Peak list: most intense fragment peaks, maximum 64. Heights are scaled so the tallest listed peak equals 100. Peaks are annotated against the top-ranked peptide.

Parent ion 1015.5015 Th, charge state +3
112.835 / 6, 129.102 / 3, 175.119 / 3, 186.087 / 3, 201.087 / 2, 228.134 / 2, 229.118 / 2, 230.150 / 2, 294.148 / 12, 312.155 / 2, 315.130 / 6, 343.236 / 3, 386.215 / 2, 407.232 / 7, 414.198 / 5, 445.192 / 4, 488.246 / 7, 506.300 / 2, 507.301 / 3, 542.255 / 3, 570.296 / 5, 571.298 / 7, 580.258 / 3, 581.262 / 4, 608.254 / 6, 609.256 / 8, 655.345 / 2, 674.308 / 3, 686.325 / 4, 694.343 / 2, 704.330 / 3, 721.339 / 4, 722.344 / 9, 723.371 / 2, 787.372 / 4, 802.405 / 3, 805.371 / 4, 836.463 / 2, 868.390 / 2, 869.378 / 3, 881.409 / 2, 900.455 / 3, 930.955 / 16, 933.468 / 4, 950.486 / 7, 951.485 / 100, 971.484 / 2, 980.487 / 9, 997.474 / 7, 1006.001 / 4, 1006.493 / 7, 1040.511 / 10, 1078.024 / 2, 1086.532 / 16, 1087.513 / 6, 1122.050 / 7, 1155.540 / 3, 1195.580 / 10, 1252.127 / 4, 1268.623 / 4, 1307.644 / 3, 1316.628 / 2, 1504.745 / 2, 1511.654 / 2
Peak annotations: y1 175.119, b3 186.087, internal PDV 312.155, b4 315.130, b5 414.198, y4 488.246, b6 542.255, b7 655.345, y6 674.308, b8 802.405, y16^2+ 930.955, y17-H2O^2+ 971.484, y17^2+ 980.487, y9 1040.511, y19-NH3^2+ 1078.024, y19^2+ 1086.532, b21^2+ 1122.050, y10 1155.540, y21^2+ 1195.580, y22^2+ 1252.127, y11 1268.623, y23-NH3^2+ 1307.644, y13 1504.745
ID: GGAEVQIFAPDVPQMHVIDHTKGEPSER (prob. 0.99)
Mods: none; Calculated mass: 3043.4822 Da; Mass error: +0.2 ppm; Share of listed intensity explained: 32%; Bonds covered: 17 of 27; Measured neutral mass: 3043.483 Da; Residues the ladder does not order: G1-A3, P10-D11, P13-M15, H16-V17, H20-T21, G23-E24, P25-E27

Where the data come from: The sample was prepared from Mus musculus. The peptides come from proteins digested with trypsin. Fragmentation by HCD; spectra measured on Orbitrap Exploris 480.